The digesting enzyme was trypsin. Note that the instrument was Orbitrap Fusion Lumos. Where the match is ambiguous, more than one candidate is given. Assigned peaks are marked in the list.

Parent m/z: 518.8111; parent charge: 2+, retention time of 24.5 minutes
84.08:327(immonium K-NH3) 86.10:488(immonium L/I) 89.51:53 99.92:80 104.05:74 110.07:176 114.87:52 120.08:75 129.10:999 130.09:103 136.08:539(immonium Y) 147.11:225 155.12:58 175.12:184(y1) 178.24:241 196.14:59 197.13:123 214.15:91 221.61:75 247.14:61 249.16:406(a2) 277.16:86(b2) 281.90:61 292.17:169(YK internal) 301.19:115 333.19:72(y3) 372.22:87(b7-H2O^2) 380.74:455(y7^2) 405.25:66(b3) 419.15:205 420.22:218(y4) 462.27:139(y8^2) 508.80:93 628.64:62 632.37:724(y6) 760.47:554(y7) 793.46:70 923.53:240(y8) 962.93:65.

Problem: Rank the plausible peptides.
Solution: IYKLVSGTR, confident, 99%

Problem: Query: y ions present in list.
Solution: y1, y3, y4, y6, y7 and y8.

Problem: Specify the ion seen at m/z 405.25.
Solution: m/z 405.25 is due to b3, that is, the first 3 residues (IYK), charge 1+.

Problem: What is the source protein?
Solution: Histidine ammonia-lyase (hutH, A0A2A6EE89), residues 354 to 362; it is shared, with other genes numbering 2.